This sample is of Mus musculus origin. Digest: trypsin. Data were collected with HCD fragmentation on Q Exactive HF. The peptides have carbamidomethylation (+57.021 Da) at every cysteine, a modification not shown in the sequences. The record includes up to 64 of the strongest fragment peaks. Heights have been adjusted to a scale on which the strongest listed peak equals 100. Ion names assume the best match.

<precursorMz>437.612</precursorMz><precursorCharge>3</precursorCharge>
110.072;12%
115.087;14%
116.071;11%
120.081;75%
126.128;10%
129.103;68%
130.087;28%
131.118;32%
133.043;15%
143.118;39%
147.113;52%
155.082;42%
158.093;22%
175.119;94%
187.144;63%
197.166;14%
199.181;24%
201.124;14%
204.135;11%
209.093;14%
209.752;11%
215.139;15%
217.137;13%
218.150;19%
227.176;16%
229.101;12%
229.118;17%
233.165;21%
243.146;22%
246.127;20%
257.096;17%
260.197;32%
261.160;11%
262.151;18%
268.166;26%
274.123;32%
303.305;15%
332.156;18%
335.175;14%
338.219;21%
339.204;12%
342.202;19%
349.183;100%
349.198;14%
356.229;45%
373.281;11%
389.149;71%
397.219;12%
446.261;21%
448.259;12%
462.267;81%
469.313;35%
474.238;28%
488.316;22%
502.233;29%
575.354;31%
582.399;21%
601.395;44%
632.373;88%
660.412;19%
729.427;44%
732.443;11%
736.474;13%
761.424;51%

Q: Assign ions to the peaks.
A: y1 (175.119), y2 (262.151), y3 (349.183), y4 (462.267), y5 (575.354), y6 (632.373), y7 (729.427), b2 (243.146), b3 (356.229), b4 (469.313), b5 (582.399), b7 (736.474), y1-NH3 (158.093), y3-NH3 (332.156), b3-H2O (338.219), b3-NH3 (339.204), LPG internal (268.166)

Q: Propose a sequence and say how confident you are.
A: NKLILPGLISSR, almost certain, 99%

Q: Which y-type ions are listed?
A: y1, y2, y3, y4, y5, y6 and y7.

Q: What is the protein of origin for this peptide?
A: Selenium-binding protein 2 (Selenbp2, Q63836), residues 92 to 103 (other genes whose proteins hold it: 1).

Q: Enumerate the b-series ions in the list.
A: b2, b3, b4, b5 and b7.